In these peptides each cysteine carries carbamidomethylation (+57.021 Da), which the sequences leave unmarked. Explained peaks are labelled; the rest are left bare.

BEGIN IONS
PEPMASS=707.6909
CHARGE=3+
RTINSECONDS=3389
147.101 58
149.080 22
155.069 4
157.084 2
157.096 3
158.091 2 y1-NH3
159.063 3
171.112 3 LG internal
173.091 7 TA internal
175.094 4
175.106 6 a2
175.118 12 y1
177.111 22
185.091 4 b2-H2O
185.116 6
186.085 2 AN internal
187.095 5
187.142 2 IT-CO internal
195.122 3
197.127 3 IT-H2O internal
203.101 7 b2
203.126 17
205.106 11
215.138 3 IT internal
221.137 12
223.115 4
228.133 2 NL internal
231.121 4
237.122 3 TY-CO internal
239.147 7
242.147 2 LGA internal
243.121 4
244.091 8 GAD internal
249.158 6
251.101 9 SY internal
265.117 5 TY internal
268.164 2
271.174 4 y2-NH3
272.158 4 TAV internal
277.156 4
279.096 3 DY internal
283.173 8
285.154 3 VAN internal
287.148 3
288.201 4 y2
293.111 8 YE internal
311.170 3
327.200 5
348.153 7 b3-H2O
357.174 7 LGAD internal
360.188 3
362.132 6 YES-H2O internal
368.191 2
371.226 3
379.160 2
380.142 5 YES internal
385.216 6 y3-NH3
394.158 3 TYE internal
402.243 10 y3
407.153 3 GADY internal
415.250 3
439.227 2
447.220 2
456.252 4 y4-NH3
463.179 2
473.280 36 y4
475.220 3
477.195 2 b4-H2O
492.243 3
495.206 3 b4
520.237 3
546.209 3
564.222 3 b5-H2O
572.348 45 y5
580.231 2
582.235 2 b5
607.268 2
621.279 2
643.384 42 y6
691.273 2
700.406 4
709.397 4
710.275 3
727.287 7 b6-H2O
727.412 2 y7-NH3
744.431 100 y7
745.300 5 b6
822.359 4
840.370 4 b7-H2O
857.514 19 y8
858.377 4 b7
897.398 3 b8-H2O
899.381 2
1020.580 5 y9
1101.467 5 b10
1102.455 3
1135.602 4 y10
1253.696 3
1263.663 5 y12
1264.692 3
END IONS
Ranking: {"TTYESYLGADYITAVANLR": 0.99}
Modified residues: none | Chemical formula: C95H145N23O32 | Matched intensity: 61% | Backbone bonds with an ion: 15 of 18 | Precursor neutral mass: 2120.051 Da | Order not fixed by the main ion series: Y3-E4, G8-A9

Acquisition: The material is from Sus scrofa domesticus. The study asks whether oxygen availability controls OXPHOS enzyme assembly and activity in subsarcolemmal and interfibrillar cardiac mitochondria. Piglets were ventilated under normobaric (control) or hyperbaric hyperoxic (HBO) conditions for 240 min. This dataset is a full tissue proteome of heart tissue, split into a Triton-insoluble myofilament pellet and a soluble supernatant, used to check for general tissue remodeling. Sample details: material: heart tissue (left ventricle); treatment: control (normobaric ventilation); extract: Triton X-100 insoluble pellet (myofilaments). The enzyme used for digestion was trypsin. Instrument used: Q Exactive. Fragmentation used: HCD.